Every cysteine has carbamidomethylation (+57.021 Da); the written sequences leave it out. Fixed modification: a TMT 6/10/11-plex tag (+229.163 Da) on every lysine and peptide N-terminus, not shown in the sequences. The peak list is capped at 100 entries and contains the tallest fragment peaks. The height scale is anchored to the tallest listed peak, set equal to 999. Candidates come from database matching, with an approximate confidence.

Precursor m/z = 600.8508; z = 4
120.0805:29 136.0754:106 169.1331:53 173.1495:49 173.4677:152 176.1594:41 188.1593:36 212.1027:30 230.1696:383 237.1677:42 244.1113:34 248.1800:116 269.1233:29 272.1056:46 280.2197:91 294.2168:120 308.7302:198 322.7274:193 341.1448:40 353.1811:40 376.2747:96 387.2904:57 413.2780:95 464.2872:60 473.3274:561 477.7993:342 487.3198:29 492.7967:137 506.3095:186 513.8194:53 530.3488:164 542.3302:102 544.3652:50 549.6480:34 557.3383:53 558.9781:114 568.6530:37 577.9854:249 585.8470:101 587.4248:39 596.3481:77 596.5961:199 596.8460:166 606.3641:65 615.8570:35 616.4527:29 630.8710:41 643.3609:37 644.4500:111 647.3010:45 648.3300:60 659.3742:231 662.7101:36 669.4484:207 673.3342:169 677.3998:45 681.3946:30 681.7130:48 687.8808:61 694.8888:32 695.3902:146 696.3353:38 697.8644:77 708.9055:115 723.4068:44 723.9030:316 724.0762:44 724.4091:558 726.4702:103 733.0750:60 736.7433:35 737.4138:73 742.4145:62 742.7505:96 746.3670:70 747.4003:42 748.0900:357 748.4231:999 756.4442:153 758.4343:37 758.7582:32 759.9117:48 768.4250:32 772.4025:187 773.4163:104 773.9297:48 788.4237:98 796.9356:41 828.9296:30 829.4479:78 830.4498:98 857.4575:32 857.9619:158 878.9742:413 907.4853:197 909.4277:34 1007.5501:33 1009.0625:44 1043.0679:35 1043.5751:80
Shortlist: unassigned
Precursor neutral mass: 2399.374 Da

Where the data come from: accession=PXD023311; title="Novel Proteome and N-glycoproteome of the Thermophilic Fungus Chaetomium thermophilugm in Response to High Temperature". This sample is of Thermochaetoides thermophila origin. Sample conditions: strain: CGMCC 3.17990; material: mycelium; medium: CCM medium; time: 3 days growth; temperature: 30, 50 and 55 °C mixed in one TMT set; fraction: 5. For digestion, trypsin was used. Tandem mass spectra were obtained on Q Exactive Plus by means of HCD fragmentation.